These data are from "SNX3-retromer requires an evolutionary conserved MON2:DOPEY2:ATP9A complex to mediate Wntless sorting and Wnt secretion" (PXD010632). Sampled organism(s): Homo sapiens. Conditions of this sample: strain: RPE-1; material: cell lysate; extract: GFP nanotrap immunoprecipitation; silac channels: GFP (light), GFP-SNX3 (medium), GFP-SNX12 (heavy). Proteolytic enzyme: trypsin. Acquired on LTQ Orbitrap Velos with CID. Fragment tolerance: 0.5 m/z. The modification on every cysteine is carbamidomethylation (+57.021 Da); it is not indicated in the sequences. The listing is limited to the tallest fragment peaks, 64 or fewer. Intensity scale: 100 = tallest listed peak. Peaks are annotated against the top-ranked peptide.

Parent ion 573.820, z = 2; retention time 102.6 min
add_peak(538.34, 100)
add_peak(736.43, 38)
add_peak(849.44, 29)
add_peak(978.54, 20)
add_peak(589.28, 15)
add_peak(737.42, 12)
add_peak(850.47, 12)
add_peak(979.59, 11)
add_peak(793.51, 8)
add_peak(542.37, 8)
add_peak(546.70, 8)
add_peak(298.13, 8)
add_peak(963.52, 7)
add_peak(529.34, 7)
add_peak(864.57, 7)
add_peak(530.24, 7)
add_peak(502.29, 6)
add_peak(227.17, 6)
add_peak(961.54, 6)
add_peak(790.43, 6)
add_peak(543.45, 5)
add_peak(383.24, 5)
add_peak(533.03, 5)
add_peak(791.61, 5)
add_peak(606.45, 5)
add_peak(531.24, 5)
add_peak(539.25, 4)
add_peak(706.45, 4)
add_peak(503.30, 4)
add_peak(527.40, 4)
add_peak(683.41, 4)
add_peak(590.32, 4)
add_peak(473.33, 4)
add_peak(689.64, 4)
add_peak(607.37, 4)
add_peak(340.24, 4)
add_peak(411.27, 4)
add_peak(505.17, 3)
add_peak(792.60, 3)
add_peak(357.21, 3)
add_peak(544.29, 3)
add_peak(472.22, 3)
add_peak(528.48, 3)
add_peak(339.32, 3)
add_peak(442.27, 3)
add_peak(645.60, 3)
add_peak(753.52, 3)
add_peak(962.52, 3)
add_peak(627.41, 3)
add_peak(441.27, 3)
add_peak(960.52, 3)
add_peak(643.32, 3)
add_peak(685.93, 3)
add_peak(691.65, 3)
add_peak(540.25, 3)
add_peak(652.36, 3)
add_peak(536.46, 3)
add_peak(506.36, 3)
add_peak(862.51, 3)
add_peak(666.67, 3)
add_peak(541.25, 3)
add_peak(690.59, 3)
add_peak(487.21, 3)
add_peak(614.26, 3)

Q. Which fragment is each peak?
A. y3 (339.32), y4 (502.29), y5 (589.28), y6 (736.43), y7 (849.44), y8 (978.54), y9^2+ (538.34), b3 (298.13), b4 (411.27), y8-18 (960.52), y8-17 (961.54), b7-18 (790.43), a4 (383.24), y5 isotope (590.32), y6 isotope (737.42), y7 isotope (850.47), y8-17 isotope (962.52), y8 isotope (979.59)

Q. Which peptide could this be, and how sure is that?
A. APELFSYIAK(+8)
Confidence: confident

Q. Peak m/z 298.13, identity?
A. The peak at m/z 298.13 belongs to b3, i.e. the first 3 residues (APE), charge 1+.

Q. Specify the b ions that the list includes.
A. b3 and b4.

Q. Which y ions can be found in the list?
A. y3, y4, y5, y6, y7, y8 and y9.